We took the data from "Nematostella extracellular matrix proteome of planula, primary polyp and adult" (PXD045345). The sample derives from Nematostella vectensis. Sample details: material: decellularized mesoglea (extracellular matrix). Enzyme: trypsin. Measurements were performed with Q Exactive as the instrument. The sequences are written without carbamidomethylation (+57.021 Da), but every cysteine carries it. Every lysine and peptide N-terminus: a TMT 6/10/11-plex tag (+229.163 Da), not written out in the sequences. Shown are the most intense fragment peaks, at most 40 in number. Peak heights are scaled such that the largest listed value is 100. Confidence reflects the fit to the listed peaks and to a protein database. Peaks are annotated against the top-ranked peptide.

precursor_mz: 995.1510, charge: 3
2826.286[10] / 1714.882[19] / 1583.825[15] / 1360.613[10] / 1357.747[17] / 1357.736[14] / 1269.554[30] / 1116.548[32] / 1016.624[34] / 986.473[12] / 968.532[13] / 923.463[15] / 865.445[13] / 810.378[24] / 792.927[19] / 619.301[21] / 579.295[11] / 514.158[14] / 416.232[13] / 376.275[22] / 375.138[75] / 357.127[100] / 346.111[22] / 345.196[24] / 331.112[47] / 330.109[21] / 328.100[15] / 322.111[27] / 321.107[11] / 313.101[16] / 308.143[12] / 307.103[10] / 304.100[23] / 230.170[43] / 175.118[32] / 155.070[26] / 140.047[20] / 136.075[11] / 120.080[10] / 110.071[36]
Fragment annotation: y1 +R (175.12); y6 (1016.62); y9 +PED (1357.75); y12 +MPE (1714.88); b1 +D (345.20); b2 +A (416.23); b3 +Y (579.30); b6 +SSG (810.38); b7 +I (923.46); b10 +ACD (1269.55); y14-H2O++ (986.47); imm(Y) (136.08); tag ion (230.17)
Possible peptides:
- DAYSSGIACDMPEPEDKEELIR 90%
Mods: only the fixed ones | Molecular formula: C121[13C]8H205N29[15N]2O45S2 | Calculated mass: 2982.4356 Da | Precursor mass error: -1.5 ppm | Cleavages seen: 9 of 21 | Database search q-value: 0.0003 | From protein: Malic enzyme (NEMVEDRAFT_v1g173675, A7SRZ0) | Measured neutral mass: 2982.431 Da | Order not fixed by the main ion series: S4-G6, A8-D10, M11-E13, P14-D16, K17-I21